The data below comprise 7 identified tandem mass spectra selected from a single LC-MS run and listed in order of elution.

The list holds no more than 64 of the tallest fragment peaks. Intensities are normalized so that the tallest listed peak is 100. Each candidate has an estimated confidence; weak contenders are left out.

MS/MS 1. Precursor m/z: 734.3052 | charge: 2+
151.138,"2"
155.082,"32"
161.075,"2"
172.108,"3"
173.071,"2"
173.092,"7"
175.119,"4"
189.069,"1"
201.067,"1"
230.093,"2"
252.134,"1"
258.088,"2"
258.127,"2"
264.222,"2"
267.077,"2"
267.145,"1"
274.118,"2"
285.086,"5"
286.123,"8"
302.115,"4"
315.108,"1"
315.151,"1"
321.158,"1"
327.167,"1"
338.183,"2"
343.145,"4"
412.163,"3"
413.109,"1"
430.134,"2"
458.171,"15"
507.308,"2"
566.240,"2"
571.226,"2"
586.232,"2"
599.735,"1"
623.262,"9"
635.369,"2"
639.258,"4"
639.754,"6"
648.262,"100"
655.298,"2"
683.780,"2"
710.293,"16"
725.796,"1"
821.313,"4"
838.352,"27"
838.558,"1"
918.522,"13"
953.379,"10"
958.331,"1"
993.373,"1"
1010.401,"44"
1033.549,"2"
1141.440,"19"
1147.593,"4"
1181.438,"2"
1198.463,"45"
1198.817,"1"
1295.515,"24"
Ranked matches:
1. TAPGMGDQSGC[+125.0477]YR (prob. 0.90)
Ion assignments:
151.138,"2" (?)
155.082,"32" (b2-H2O)
161.075,"2" (int GM-CO)
172.108,"3" (?)
173.071,"2" (?)
173.092,"7" (b2)
175.119,"4" (y1)
189.069,"1" (int GM)
201.067,"1" (?)
230.093,"2" (?)
252.134,"1" (b3-H2O)
258.088,"2" (?)
258.127,"2" (?)
264.222,"2" (?)
267.077,"2" (?)
267.145,"1" (?)
274.118,"2" (?)
285.086,"5" (?)
286.123,"8" (int PGM)
302.115,"4" (?)
315.108,"1" (?)
315.151,"1" (?)
321.158,"1" (y2-NH3)
327.167,"1" (b4)
338.183,"2" (y2)
343.145,"4" (int PGMG)
412.163,"3" (?)
413.109,"1" (?)
430.134,"2" (?)
458.171,"15" (int PGMGD)
507.308,"2" (?)
566.240,"2" (y3)
571.226,"2" (y9++)
586.232,"2" (int PGMGDQ)
599.735,"1" (y10++)
623.262,"9" (y4)
635.369,"2" (?)
639.258,"4" (y11-H2O++)
639.754,"6" (y11-NH3++)
648.262,"100" (y11++)
655.298,"2" (?)
683.780,"2" (y12++)
710.293,"16" (y5)
725.796,"1" (parent-NH3++)
821.313,"4" (?)
838.352,"27" (y6)
838.558,"1" (?)
918.522,"13" (?)
953.379,"10" (y7)
958.331,"1" (?)
993.373,"1" (y8-NH3)
1010.401,"44" (y8)
1033.549,"2" (?)
1141.440,"19" (y9)
1147.593,"4" (?)
1181.438,"2" (y10-NH3)
1198.463,"45" (y10)
1198.817,"1" (?)
1295.515,"24" (y11)

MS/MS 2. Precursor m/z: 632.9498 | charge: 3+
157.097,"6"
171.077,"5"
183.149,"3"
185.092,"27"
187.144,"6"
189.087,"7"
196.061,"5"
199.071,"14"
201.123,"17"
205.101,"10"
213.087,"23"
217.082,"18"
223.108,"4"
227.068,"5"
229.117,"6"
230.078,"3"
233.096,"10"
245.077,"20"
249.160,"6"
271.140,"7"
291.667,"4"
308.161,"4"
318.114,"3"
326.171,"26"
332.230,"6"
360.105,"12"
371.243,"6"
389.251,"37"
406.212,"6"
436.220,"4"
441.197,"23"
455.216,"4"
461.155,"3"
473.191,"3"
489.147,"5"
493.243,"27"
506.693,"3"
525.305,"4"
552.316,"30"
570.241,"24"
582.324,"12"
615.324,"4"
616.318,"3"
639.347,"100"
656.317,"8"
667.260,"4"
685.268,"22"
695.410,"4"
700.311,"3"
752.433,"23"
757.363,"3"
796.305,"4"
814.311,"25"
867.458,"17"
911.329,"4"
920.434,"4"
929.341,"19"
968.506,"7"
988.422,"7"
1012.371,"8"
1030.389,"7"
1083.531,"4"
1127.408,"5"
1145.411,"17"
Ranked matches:
1. DPLDEDEDTDISYK[GG]K (prob. 0.85)
2. PDLDEDEDTDISYK[GG]K (prob. 0.10)
Formula: C79H121N19O35
Matched intensity: 82%
Protein: Sodium/bile acid cotransporter 4 (SLC10A4, Q96EP9)
Ion assignments (best match):
157.097,"6" (?)
171.077,"5" (?)
183.149,"3" (?)
185.092,"27" (a2)
187.144,"6" (?)
189.087,"7" (int DT-CO)
196.061,"5" (?)
199.071,"14" (int DT-H2O)
201.123,"17" (int IS)
205.101,"10" (?)
213.087,"23" (b2)
217.082,"18" (int DT)
223.108,"4" (?)
227.068,"5" (int DE-H2O)
229.117,"6" (int LD)
230.078,"3" (?)
233.096,"10" (?)
245.077,"20" (int DE)
249.160,"6" (?)
271.140,"7" (?)
291.667,"4" (?)
308.161,"4" (b3-H2O)
318.114,"3" (?)
326.171,"26" (b3)
332.230,"6" (?)
360.105,"12" (int DED)
371.243,"6" (y2-H2O)
389.251,"37" (y2)
406.212,"6" (int YK[GG])
436.220,"4" (?)
441.197,"23" (b4)
455.216,"4" (int PLDE)
461.155,"3" (int DEDT)
473.191,"3" (int LDED)
489.147,"5" (int DEDE)
493.243,"27" (int SYK[GG])
506.693,"3" (?)
525.305,"4" (?)
552.316,"30" (y3)
570.241,"24" (b5)
582.324,"12" (?)
615.324,"4" (?)
616.318,"3" (?)
639.347,"100" (y4)
656.317,"8" (?)
667.260,"4" (b6-H2O)
685.268,"22" (b6)
695.410,"4" (?)
700.311,"3" (?)
752.433,"23" (y5)
757.363,"3" (?)
796.305,"4" (b7-H2O)
814.311,"25" (b7)
867.458,"17" (y6)
911.329,"4" (b8-H2O)
920.434,"4" (?)
929.341,"19" (b8)
968.506,"7" (y7)
988.422,"7" (?)
1012.371,"8" (b9-H2O)
1030.389,"7" (b9)
1083.531,"4" (y8)
1127.408,"5" (b10-H2O)
1145.411,"17" (b10)

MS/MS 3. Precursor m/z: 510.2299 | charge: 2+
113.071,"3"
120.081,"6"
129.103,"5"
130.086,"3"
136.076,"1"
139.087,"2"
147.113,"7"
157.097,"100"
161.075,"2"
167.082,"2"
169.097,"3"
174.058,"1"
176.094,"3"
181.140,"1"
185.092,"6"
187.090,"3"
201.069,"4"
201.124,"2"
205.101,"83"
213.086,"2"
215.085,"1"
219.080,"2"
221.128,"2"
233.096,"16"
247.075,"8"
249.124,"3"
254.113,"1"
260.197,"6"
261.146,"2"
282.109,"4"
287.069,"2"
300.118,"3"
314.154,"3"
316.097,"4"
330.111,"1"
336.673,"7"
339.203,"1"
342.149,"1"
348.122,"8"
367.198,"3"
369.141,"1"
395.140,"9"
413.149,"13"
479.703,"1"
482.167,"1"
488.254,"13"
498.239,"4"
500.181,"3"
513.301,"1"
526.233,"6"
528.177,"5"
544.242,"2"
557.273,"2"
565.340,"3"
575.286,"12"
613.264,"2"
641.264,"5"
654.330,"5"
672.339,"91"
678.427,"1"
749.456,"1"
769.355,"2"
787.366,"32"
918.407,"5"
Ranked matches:
1. TMDPSC[+125.0477]LK (prob. 0.90)
Protein: Histone acetyltransferase KAT7 (KAT7, O95251)
Ion assignments:
113.071,"3" (?)
120.081,"6" (?)
129.103,"5" (y1-H2O)
130.086,"3" (y1-NH3)
136.076,"1" (?)
139.087,"2" (?)
147.113,"7" (y1)
157.097,"100" (int PS-CO)
161.075,"2" (?)
167.082,"2" (int PS-H2O)
169.097,"3" (?)
174.058,"1" (?)
176.094,"3" (?)
181.140,"1" (?)
185.092,"6" (int PS)
187.090,"3" (?)
201.069,"4" (?)
201.124,"2" (?)
205.101,"83" (a2)
213.086,"2" (int DP)
215.085,"1" (b2-H2O)
219.080,"2" (int MD-CO)
221.128,"2" (?)
233.096,"16" (b2)
247.075,"8" (int MD)
249.124,"3" (?)
254.113,"1" (?)
260.197,"6" (y2)
261.146,"2" (?)
282.109,"4" (int DPS-H2O)
287.069,"2" (?)
300.118,"3" (int DPS)
314.154,"3" (int C[+125.0477]L-CO)
316.097,"4" (int SC[+125.0477])
330.111,"1" (b3-H2O)
336.673,"7" (y5++)
339.203,"1" (?)
342.149,"1" (int C[+125.0477]L)
348.122,"8" (b3)
367.198,"3" (?)
369.141,"1" (?)
395.140,"9" (int PSC[+125.0477]-H2O)
413.149,"13" (int PSC[+125.0477])
479.703,"1" (?)
482.167,"1" (?)
488.254,"13" (y3)
498.239,"4" (?)
500.181,"3" (?)
513.301,"1" (?)
526.233,"6" (int PSC[+125.0477]L)
528.177,"5" (int DPSC[+125.0477])
544.242,"2" (?)
557.273,"2" (y4-H2O)
565.340,"3" (?)
575.286,"12" (y4)
613.264,"2" (?)
641.264,"5" (?)
654.330,"5" (y5-H2O)
672.339,"91" (y5)
678.427,"1" (?)
749.456,"1" (?)
769.355,"2" (y6-H2O)
787.366,"32" (y6)
918.407,"5" (y7)

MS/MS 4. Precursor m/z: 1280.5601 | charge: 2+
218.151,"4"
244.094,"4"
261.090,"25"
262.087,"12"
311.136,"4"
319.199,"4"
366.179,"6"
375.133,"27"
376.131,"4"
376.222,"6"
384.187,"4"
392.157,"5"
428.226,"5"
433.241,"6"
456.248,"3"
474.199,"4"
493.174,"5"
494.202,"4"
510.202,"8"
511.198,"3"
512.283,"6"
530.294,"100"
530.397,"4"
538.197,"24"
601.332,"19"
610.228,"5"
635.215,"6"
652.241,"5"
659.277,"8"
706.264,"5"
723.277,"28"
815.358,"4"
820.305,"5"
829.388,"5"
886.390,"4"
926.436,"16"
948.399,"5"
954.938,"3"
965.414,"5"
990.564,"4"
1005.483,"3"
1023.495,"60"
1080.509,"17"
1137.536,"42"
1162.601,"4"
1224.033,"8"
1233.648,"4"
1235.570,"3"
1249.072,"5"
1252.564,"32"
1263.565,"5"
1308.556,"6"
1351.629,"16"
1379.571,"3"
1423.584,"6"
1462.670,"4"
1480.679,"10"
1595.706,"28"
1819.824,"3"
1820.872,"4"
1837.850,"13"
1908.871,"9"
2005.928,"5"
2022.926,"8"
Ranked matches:
1. [+42.0106]-AM[+15.9949]NYNAK[+114.0429]DEVDGGPPC[+125.0477]APGGTAK (prob. 0.90)
Protein: Cell cycle control protein 50A (TMEM30A, Q9NV96)
Ion assignments:
218.151,"4" (y2)
244.094,"4" (?)
261.090,"25" (b2)
262.087,"12" (int M[+15.9949]N)
311.136,"4" (b3-CH4SO)
319.199,"4" (y3)
366.179,"6" (?)
375.133,"27" (b3)
376.131,"4" (?)
376.222,"6" (y4)
384.187,"4" (int PGGTA)
392.157,"5" (int NYN)
428.226,"5" (int NAK[+114.0429])
433.241,"6" (y5)
456.248,"3" (?)
474.199,"4" (b4-CH4SO)
493.174,"5" (?)
494.202,"4" (?)
510.202,"8" (a4)
511.198,"3" (?)
512.283,"6" (y6-H2O)
530.294,"100" (y6)
530.397,"4" (?)
538.197,"24" (b4)
601.332,"19" (y7)
610.228,"5" (?)
635.215,"6" (b5-NH3)
652.241,"5" (b5)
659.277,"8" (b6-CH4SO)
706.264,"5" (?)
723.277,"28" (b6)
815.358,"4" (?)
820.305,"5" (?)
829.388,"5" (y8)
886.390,"4" (?)
926.436,"16" (y9)
948.399,"5" (b7-NH3)
954.938,"3" (y18++)
965.414,"5" (b7)
990.564,"4" (?)
1005.483,"3" (y10-H2O)
1023.495,"60" (y10)
1080.509,"17" (y11)
1137.536,"42" (y12)
1162.601,"4" (?)
1224.033,"8" (y22++)
1233.648,"4" (?)
1235.570,"3" (?)
1249.072,"5" (?)
1252.564,"32" (y13)
1263.565,"5" (?)
1308.556,"6" (b10)
1351.629,"16" (y14)
1379.571,"3" (?)
1423.584,"6" (b11)
1462.670,"4" (y15-H2O)
1480.679,"10" (y15)
1595.706,"28" (y16)
1819.824,"3" (y17-H2O)
1820.872,"4" (?)
1837.850,"13" (y17)
1908.871,"9" (y18)
2005.928,"5" (?)
2022.926,"8" (y19)

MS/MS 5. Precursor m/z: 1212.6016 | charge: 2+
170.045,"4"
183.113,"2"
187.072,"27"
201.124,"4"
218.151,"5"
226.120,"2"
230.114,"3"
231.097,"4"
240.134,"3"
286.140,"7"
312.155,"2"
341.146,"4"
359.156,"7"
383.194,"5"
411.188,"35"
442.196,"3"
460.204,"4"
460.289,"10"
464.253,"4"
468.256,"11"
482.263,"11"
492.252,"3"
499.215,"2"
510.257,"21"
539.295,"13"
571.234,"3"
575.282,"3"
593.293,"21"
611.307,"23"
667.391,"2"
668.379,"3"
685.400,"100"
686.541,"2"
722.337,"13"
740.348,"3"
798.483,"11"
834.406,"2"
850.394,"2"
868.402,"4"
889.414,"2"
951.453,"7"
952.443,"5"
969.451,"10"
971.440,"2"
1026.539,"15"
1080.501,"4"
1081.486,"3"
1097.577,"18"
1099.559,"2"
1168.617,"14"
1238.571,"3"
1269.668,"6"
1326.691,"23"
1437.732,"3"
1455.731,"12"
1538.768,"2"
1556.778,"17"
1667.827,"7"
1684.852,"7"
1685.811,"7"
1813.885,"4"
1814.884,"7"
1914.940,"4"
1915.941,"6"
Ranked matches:
1. [-17.0265]-QLGEVTEQTEGTAAC[+125.0477]IPQK[+114.0429]AK (prob. 0.90)
Protein: Next to BRCA1 gene 1 protein (NBR1, Q14596)
Ion assignments:
170.045,"4" (?)
183.113,"2" (?)
187.072,"27" (int GE)
201.124,"4" (y2-NH3)
218.151,"5" (y2)
226.120,"2" (int PQ)
230.114,"3" (int QT)
231.097,"4" (int TE)
240.134,"3" (?)
286.140,"7" (int GEV)
312.155,"2" (?)
341.146,"4" (int TEQ-H2O)
359.156,"7" (int TEQ)
383.194,"5" (a4)
411.188,"35" (b4)
442.196,"3" (?)
460.204,"4" (int TEQT)
460.289,"10" (y3)
464.253,"4" (?)
468.256,"11" (int PQK[+114.0429])
482.263,"11" (a5)
492.252,"3" (b5-H2O)
499.215,"2" (?)
510.257,"21" (b5)
539.295,"13" (int PQK[+114.0429]A)
571.234,"3" (?)
575.282,"3" (?)
593.293,"21" (b6-H2O)
611.307,"23" (b6)
667.391,"2" (?)
668.379,"3" (y5-NH3)
685.400,"100" (y5)
686.541,"2" (?)
722.337,"13" (b7-H2O)
740.348,"3" (b7)
798.483,"11" (y6)
834.406,"2" (y14-NH3++)
850.394,"2" (b8-H2O)
868.402,"4" (b8)
889.414,"2" (?)
951.453,"7" (b9-H2O)
952.443,"5" (b9-NH3)
969.451,"10" (b9)
971.440,"2" (?)
1026.539,"15" (y7)
1080.501,"4" (b10-H2O)
1081.486,"3" (b10-NH3)
1097.577,"18" (y8)
1099.559,"2" (?)
1168.617,"14" (y9)
1238.571,"3" (b12-H2O)
1269.668,"6" (y10)
1326.691,"23" (y11)
1437.732,"3" (y12-H2O)
1455.731,"12" (y12)
1538.768,"2" (y13-H2O)
1556.778,"17" (y13)
1667.827,"7" (y14-NH3)
1684.852,"7" (y14)
1685.811,"7" (?)
1813.885,"4" (y15)
1814.884,"7" (y15 13C)
1914.940,"4" (y16)
1915.941,"6" (y16 13C)

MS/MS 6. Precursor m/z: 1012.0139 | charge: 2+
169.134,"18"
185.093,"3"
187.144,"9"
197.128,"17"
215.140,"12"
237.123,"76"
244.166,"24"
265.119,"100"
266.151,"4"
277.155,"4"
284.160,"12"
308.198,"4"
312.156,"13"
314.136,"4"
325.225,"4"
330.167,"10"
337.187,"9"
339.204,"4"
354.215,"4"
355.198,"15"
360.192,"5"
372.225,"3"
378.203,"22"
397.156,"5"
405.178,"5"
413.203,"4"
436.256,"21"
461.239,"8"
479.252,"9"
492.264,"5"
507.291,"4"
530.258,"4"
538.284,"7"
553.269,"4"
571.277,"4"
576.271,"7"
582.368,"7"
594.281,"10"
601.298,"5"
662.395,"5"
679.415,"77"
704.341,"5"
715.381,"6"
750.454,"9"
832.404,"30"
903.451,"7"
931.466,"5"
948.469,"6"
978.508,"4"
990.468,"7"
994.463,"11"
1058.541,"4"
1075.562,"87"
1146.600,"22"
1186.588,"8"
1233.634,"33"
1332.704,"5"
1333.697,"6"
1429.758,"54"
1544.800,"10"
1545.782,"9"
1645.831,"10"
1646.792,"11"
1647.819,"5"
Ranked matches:
1. TYITDPVSAPC[+125.0477]APPLQPK (prob. 0.90)
Protein: Lipoma-preferred partner (LPP, Q93052)
Ion assignments:
169.134,"18" (int PV-CO)
185.093,"3" (?)
187.144,"9" (int IT-CO)
197.128,"17" (int PV)
215.140,"12" (int IT)
237.123,"76" (a2)
244.166,"24" (y2)
265.119,"100" (b2)
266.151,"4" (int APP)
277.155,"4" (int YI)
284.160,"12" (int PVS)
308.198,"4" (int PPL)
312.156,"13" (int DPV)
314.136,"4" (int TDP)
325.225,"4" (?)
330.167,"10" (int ITD)
337.187,"9" (?)
339.204,"4" (int PLQ)
354.215,"4" (y3-H2O)
355.198,"15" (y3-NH3)
360.192,"5" (b3-H2O)
372.225,"3" (y3)
378.203,"22" (b3)
397.156,"5" (int APC[+125.0477])
405.178,"5" (?)
413.203,"4" (int TDPV)
436.256,"21" (int PPLQ)
461.239,"8" (b4-H2O)
479.252,"9" (b4)
492.264,"5" (?)
507.291,"4" (?)
530.258,"4" (?)
538.284,"7" (y9++)
553.269,"4" (?)
571.277,"4" (?)
576.271,"7" (b5-H2O)
582.368,"7" (y5)
594.281,"10" (b5)
601.298,"5" (?)
662.395,"5" (y6-NH3)
679.415,"77" (y6)
704.341,"5" (int PC[+125.0477]APPL)
715.381,"6" (y13++)
750.454,"9" (y7)
832.404,"30" (?)
903.451,"7" (?)
931.466,"5" (?)
948.469,"6" (b9)
978.508,"4" (y8)
990.468,"7" (?)
994.463,"11" (?)
1058.541,"4" (y9-NH3)
1075.562,"87" (y9)
1146.600,"22" (y10)
1186.588,"8" (?)
1233.634,"33" (y11)
1332.704,"5" (y12)
1333.697,"6" (y12 13C)
1429.758,"54" (y13)
1544.800,"10" (?)
1545.782,"9" (?)
1645.831,"10" (y15)
1646.792,"11" (?)
1647.819,"5" (?)

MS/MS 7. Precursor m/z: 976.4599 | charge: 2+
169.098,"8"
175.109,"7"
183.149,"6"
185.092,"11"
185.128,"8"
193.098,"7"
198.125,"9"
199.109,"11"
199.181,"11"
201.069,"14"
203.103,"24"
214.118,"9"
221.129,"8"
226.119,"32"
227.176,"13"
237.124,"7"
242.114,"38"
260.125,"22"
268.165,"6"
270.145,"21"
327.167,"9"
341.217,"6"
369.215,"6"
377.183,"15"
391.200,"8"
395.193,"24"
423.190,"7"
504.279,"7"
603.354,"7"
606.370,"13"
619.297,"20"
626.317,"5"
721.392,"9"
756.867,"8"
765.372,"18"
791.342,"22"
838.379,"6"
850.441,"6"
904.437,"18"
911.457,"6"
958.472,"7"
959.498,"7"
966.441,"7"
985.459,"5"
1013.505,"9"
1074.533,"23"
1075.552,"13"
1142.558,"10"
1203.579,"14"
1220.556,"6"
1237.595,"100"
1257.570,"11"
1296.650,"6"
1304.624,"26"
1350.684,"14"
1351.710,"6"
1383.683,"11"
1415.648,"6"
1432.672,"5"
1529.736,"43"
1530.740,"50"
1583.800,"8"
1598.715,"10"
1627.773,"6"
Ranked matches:
1. TTGYPQTEGLLGDC[+125.0477]MLK (prob. 0.90)
Protein: Endophilin-A3 (SH3GL3, Q99963)
Ion assignments:
169.098,"8" (?)
175.109,"7" (a2)
183.149,"6" (?)
185.092,"11" (b2-H2O)
185.128,"8" (?)
193.098,"7" (?)
198.125,"9" (?)
199.109,"11" (?)
199.181,"11" (?)
201.069,"14" (?)
203.103,"24" (b2)
214.118,"9" (?)
221.129,"8" (?)
226.119,"32" (?)
227.176,"13" (?)
237.124,"7" (?)
242.114,"38" (b3-H2O)
260.125,"22" (b3)
268.165,"6" (?)
270.145,"21" (?)
327.167,"9" (int PQT)
341.217,"6" (int GLLG)
369.215,"6" (?)
377.183,"15" (?)
391.200,"8" (?)
395.193,"24" (a4)
423.190,"7" (b4)
504.279,"7" (?)
603.354,"7" (?)
606.370,"13" (?)
619.297,"20" (y4)
626.317,"5" (int PQTEGL)
721.392,"9" (?)
756.867,"8" (y13-NH3++)
765.372,"18" (y13++)
791.342,"22" (y6)
838.379,"6" (y14-NH3++)
850.441,"6" (?)
904.437,"18" (y7)
911.457,"6" (?)
958.472,"7" (?)
959.498,"7" (?)
966.441,"7" (?)
985.459,"5" (?)
1013.505,"9" (?)
1074.533,"23" (y9)
1075.552,"13" (?)
1142.558,"10" (?)
1203.579,"14" (y10)
1220.556,"6" (?)
1237.595,"100" (?)
1257.570,"11" (?)
1296.650,"6" (?)
1304.624,"26" (y11)
1350.684,"14" (?)
1351.710,"6" (?)
1383.683,"11" (?)
1415.648,"6" (y12-NH3)
1432.672,"5" (y12)
1529.736,"43" (y13)
1530.740,"50" (y13 13C)
1583.800,"8" (?)
1598.715,"10" (?)
1627.773,"6" (?)

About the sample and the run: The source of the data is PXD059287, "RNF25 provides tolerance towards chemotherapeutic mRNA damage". Biological source: Homo sapiens. Experimental condition: strain: HAP1; material: cells; dose: 5 µM; time: 4 hours; extract: diGly (ubiquitin remnant) peptide enrichment. The proteins had been digested by trypsin. Instrument used: Q Exactive Plus. Fragmentation used: HCD.